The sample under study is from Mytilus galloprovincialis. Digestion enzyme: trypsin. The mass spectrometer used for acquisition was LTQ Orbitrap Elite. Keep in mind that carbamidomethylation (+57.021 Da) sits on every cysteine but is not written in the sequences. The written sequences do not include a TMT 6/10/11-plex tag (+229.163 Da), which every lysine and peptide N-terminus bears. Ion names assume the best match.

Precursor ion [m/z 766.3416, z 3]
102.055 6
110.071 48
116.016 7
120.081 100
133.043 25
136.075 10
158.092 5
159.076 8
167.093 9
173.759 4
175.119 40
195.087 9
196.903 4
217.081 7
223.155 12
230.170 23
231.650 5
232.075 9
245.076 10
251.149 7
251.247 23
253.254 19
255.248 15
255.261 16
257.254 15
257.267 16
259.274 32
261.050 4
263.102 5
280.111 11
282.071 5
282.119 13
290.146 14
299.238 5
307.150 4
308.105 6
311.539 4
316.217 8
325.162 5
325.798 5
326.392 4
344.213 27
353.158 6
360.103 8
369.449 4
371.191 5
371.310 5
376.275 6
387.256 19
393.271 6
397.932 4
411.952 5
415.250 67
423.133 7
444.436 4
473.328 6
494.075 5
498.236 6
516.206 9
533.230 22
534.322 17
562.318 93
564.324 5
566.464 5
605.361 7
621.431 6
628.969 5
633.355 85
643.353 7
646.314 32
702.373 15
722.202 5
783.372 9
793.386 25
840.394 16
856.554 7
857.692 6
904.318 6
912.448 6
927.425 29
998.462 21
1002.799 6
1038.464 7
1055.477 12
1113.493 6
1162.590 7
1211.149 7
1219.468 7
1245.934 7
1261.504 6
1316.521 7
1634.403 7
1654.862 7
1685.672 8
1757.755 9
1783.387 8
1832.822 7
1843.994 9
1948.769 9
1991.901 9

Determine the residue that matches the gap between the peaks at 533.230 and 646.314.
Delta = 113.084; match: leucine or isoleucine (L/I) (residue mass 113.084).

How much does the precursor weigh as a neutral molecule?
First m/z − 1.00728, then × 3: 2296.003 Da.

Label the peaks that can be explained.
120.08: immonium F, 562.32: b3, 633.36: b4, 415.25: b2, 110.07: immonium H, 175.12: y1, 646.31: y5, 927.43: y8, 344.21: b1, 793.39: b5, 133.04: immonium C(cam), 230.17: tag ion, 533.23: y4, 998.46: y9, 387.26: a2, 534.32: a3, 840.39: y7, 290.15: y2, 282.12: internal SGH, 223.16: internal HI-CO, 1055.48: b7, 280.11: internal CF-CO, 245.08: internal DE, 167.09: internal GH-CO, 232.08: internal AC, 516.21: y4-NH3, 783.37: y6, 195.09: internal GH, 159.08: internal AS, 360.10: internal DED, 316.22: a1, 605.36: a4, 217.08: internal DE-CO, 251.15: internal HI, 423.13: internal CFD, 1113.49: y10, 102.06: immonium E, 308.11: internal CF, 353.16: internal ASGH, 158.09: y1-NH3, 263.10: internal FD

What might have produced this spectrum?
NAFACFDEDASGHINEDR - 99%